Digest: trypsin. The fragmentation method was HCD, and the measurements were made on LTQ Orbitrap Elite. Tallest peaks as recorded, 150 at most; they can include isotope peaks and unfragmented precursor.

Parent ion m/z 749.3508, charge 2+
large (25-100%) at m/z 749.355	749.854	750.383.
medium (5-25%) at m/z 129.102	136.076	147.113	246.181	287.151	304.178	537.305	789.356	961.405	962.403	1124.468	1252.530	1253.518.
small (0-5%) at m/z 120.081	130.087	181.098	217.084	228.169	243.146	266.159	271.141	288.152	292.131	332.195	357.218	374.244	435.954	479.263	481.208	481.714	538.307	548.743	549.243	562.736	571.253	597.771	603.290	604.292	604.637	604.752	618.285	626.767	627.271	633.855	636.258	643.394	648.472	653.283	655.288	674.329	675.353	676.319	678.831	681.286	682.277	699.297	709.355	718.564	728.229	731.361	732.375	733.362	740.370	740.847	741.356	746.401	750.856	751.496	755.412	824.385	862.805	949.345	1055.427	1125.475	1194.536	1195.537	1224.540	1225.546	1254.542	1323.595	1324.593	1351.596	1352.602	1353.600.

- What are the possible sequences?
  FRPGTDDGDYQVK
Est. probability: 99%

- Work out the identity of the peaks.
  147.113 -> y1; 246.181 -> y2; 374.244 -> y3; 537.305 -> y4; 709.355 -> y6; 824.385 -> y7; 1194.536 -> y11; 597.771 -> y11++; 304.178 -> b2; 674.329 -> b6; 789.356 -> b7; 961.405 -> b9; 481.208 -> b9++; 1124.468 -> b10; 562.736 -> b10++; 1252.530 -> b11; 626.767 -> b11++; 1351.596 -> b12; 129.102 -> y1-H2O; 130.087 -> y1-NH3; 228.169 -> y2-H2O; 357.218 -> y3-NH3; 287.151 -> b2-NH3; 1224.540 -> a11; 1323.595 -> a12; 740.847 -> prec-NH3++; 749.355 -> prec++; 217.084 -> int. TD; 292.131 -> int. YQ; 120.081 -> imm. F; 136.076 -> imm. Y; 288.152 -> b2-NH3 isotope; 481.714 -> b9++ isotope; 538.307 -> y4 isotope; 627.271 -> b11++ isotope; 741.356 -> prec-NH3++ isotope; 749.854 -> prec++ isotope; 962.403 -> b9 isotope; 1125.475 -> b10 isotope; 1195.537 -> y11 isotope; 1225.546 -> a11 isotope; 1324.593 -> a12 isotope; 1352.602 -> b12 isotope; 1353.600 -> b12 2nd isotope

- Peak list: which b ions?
  b2, b6, b7, b9, b10, b11 and b12.